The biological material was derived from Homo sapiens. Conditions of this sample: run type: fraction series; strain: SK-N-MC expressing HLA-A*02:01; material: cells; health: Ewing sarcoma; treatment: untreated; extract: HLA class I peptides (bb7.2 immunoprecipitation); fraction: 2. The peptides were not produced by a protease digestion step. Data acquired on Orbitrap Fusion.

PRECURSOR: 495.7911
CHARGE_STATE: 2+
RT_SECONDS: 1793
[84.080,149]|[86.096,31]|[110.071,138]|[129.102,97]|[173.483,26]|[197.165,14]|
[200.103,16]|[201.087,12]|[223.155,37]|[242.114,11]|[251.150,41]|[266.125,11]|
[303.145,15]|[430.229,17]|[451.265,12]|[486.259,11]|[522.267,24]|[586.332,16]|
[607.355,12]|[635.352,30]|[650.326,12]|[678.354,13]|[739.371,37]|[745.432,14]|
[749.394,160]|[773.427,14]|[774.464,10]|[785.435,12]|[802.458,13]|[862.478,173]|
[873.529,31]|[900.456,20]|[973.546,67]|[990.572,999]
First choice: KLYRPGSVA
Chance of being right: 99%
Theoretical neutral mass: 989.5658 Da | Backbone bonds with an ion: 6 of 8 | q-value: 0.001 | Observed mass: 989.568 Da | Residues whose order the peaks leave open: P5-S7
Peak identities: 430.229 is y(5) | 586.332 is y(6) | 749.394 is y(7) | 862.478 is y(8) | 802.458 is b(7) | 451.265 is b(8)++ | 785.435 is b(7)-NH3 | 774.464 is a(7) | 990.572 is p | 84.080 is K-NH3 immonium | 86.096 is L/I immonium